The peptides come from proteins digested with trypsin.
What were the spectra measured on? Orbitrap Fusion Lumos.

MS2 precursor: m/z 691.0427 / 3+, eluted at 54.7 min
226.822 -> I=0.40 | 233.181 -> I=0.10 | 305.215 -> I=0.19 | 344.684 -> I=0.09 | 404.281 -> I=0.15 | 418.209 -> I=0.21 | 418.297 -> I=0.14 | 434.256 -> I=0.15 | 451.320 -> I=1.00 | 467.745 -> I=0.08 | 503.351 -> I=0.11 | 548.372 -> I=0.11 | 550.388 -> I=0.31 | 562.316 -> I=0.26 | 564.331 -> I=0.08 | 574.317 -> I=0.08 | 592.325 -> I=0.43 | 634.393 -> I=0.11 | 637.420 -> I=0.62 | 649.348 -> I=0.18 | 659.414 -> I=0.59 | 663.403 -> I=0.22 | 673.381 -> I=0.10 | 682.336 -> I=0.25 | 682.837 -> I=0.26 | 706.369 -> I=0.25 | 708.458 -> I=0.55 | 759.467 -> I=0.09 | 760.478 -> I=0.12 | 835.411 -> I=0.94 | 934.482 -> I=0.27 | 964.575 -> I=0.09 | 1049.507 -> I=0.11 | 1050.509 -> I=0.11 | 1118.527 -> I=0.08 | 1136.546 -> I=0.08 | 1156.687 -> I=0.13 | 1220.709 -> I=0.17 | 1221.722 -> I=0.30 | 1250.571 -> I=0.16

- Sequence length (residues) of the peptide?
  The peptide has 14 residues.

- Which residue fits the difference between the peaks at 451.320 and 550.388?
  The observed gap, 99.068, agrees with the residue mass of valine (V), 99.068.

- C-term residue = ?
  The residue is lysine (K).

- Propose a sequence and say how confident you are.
  (+304.21)-Q(+0.98)QSGEVDSNLASVK(+304.21) 0.95

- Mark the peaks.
  m/z 451.320: y1
m/z 835.411: b5
m/z 637.420: y3
m/z 708.458: y4
m/z 550.388: y2
m/z 934.482: b6
m/z 562.316: b2
m/z 706.369: b4
m/z 305.215: intact tag
m/z 649.348: b3
m/z 1250.571: b9
m/z 434.256: b1
m/z 1050.509: b7 isotope
m/z 1049.507: b7
m/z 1118.527: b8-H2O
m/z 1136.546: b8

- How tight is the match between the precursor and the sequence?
  Calc. m/z 691.0436, error -1.3 ppm.

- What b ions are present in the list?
  b1, b2, b3, b4, b5, b6, b7, b8 and b9.

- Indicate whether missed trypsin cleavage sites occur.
  None.